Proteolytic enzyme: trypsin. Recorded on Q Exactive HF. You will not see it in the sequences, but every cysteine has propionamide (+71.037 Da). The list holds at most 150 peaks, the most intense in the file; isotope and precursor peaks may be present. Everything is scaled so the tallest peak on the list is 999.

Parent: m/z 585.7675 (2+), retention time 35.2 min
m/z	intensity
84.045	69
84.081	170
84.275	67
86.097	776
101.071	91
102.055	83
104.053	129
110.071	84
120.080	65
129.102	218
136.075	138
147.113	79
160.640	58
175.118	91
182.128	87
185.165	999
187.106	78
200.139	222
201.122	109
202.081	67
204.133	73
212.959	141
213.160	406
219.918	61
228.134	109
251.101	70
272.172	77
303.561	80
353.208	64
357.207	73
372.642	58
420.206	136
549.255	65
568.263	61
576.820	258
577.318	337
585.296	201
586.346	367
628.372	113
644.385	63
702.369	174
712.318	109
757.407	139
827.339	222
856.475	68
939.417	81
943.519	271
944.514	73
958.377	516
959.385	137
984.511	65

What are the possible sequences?
VIMDYESQ[Deamidated]GK
Confidence: fairly high

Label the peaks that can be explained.
Imm-E-H2O (84.045), Imm-K-NH3 (84.081), Imm-L/I (86.097), Imm-E (102.055), Imm-M (104.053), y(1)-H2O (129.102), Imm-Y (136.075), y(1) (147.113), a(2) (185.165), y(2)-NH3 (187.106), y(2) (204.133), b(2) (213.160), y(4) (420.206), y(5) (549.255), y(6) (712.318), y(7) (827.339), y(8) (958.377), y(8) 13C (959.385)

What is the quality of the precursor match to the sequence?
Taking 585.7710 as the calculated m/z, the error equals -6.0 ppm.